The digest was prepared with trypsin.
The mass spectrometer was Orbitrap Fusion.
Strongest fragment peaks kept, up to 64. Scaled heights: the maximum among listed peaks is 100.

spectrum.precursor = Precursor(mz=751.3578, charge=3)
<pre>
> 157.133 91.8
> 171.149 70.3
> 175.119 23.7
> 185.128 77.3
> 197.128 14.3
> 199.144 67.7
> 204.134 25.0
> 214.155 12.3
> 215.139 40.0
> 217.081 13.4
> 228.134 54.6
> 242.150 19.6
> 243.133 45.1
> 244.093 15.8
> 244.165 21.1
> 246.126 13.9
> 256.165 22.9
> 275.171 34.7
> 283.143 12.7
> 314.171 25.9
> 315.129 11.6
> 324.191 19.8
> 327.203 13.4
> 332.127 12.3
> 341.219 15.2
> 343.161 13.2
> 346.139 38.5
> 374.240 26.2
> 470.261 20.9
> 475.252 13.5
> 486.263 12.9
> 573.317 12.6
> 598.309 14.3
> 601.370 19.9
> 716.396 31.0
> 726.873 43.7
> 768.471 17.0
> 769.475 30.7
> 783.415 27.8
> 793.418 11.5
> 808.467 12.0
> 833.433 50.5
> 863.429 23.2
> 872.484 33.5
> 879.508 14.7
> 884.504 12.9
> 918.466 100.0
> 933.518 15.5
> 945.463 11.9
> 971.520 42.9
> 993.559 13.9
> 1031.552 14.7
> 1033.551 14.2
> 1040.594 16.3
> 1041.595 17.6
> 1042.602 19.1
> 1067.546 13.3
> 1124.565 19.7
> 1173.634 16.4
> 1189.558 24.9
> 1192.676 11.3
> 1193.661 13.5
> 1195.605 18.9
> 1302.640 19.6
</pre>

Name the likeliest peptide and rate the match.
DTFYC[+57.0215]IGTVAGPHPYPAMVR
ID confidence: 99%
Other possibilities: -

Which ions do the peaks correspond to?
y1: 175.119
y5: 573.317
y7: 833.433
y9: 1067.546
y10: 1124.565
y11: 1195.605
y11^2: 598.309
y14^2: 726.873
y15^2: 783.415
y16^2: 863.429
b2: 217.081
b3-H2O: 346.139
Likely co-fragmented peptide: AIEAPLRQIAENAGVDGAVVAGK (3+, m/z 750.41): b2 185.128, y2 204.134, y3 275.171, b3 314.171, y4 374.240, y7 601.370, y8 716.396, y10 872.484, b8 879.508